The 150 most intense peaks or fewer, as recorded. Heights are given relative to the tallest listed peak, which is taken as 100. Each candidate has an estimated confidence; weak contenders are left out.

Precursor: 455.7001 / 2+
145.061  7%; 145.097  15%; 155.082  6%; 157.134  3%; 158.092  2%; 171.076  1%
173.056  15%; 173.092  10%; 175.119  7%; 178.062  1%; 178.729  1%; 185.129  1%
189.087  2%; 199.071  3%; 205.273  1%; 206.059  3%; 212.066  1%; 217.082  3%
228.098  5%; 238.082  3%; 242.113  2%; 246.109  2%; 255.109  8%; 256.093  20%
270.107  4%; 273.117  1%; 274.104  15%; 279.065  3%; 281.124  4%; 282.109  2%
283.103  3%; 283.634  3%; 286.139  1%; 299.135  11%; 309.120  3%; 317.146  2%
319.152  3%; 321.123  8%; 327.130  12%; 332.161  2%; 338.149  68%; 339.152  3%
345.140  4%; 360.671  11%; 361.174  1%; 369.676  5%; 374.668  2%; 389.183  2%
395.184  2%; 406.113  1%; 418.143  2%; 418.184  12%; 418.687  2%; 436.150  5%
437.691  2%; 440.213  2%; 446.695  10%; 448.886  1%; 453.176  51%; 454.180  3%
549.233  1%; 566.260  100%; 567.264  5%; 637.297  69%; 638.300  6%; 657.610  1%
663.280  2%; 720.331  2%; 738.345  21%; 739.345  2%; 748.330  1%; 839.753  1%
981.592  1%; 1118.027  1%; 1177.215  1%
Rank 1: GDTALDM(+31.99)R
Assignment confidence: probable, 90%
Close rivals: -
Mods: dioxidation on M7
Formula: C34H59N11O16S
Precursor mass error: -0.6 ppm
Neutral mass: 909.386 Da
Peaks accounted for: {"145.06": "a2", "145.10": "internal-TA-CO", "155.08": "internal-TA-H2O", "157.13": "internal-AL-CO", "158.09": "y1-NH3", "173.06": "b2", "173.09": "internal-TA", "175.12": "y1", "185.13": "internal-AL", "189.09": "internal-DT-CO", "199.07": "internal-DT-H2O", "217.08": "internal-DT", "246.11": "a3", "256.09": "b3-H2O", "274.10": "b3", "279.07": "internal-DM(+31.99)", "283.63": "y4^2", "317.15": "a4", "319.15": "y5^2", "321.12": "y2-NH3", "327.13": "b4-H2O", "338.15": "y2", "339.15": "y2+i", "345.14": "b4", "360.67": "y6-H2O^2", "361.17": "y6-H2O^2+i", "369.68": "y6^2", "418.18": "y7-H2O^2", "418.69": "y7-H2O^2+i", "436.15": "y3-NH3", "440.21": "b5-H2O", "446.70": "p-H2O^2", "453.18": "y3", "454.18": "y3+i", "549.23": "y4-NH3", "566.26": "y4", "567.26": "y4+i", "637.30": "y5", "638.30": "y5+i", "720.33": "y6-H2O", "738.35": "y6", "739.35": "y6+i"}

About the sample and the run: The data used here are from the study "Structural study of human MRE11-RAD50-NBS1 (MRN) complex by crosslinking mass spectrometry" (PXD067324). Biological source: Homo sapiens. The protease here was trypsin. Instrument for these spectra: Orbitrap Exploris 480. The software merged each recognised isotope cluster into one peak at charge 1.